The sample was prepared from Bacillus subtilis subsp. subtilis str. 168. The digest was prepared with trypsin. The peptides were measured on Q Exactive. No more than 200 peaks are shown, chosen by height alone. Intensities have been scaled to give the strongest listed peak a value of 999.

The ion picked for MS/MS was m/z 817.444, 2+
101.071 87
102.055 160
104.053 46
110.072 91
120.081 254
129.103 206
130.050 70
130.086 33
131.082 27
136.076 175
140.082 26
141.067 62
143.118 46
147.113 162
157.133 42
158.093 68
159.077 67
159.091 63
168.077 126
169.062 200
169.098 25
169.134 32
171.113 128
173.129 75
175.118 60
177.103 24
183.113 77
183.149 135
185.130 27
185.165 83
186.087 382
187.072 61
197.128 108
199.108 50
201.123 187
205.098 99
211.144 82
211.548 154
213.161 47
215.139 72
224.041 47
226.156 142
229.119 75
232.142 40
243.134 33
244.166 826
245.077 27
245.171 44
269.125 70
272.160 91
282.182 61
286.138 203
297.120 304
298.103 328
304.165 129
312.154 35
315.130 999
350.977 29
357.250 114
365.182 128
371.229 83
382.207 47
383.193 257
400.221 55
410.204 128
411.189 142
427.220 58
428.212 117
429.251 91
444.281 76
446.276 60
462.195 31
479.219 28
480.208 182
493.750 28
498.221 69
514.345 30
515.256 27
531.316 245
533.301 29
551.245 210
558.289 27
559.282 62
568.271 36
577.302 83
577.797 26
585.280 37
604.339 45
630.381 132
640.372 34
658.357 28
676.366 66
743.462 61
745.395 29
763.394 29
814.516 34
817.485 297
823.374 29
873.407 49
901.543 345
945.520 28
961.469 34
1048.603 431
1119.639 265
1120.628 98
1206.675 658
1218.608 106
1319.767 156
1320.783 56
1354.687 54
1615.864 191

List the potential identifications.
QGEISAFSAIVSSLPK
Confidence in the match: 99%

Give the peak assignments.
  101.071 a1
  102.055 imm. E
  120.081 imm. F
  129.103 y1-H2O
  130.086 y1-NH3
  131.082 internal SA-CO
  141.067 internal SA-H2O
  147.113 y1
  157.133 internal AI-CO
  158.093 a2
  159.077 internal SA
  168.077 b2-H2O
  169.062 b2-NH3
  173.129 internal IS-CO
  183.113 internal IS-H2O
  183.149 internal LP-CO
  185.130 internal AI
  185.165 internal IV-CO
  186.087 b2
  187.072 internal GE
  201.123 internal IS
  211.144 internal LP
  213.161 internal IV
  215.139 internal EI-CO
  226.156 y2-H2O
  243.134 internal EI
  244.166 y2
  245.171 y2 isotope
  272.160 internal ISA
  297.120 b3-H2O
  298.103 b3-NH3
  315.130 b3
  357.250 y3
  371.229 internal SAIV
  400.221 a4
  410.204 b4-H2O
  411.189 b4-NH3
  428.212 b4
  444.281 y4
  498.221 b5-NH3
  531.316 y5
  568.271 b6-H2O
  630.381 y6
  743.462 y7
  873.407 b9-H2O
  901.543 y9
  1048.603 y10
  1119.639 y11
  1206.675 y12
  1319.767 y13

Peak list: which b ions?
b2, b3 and b4.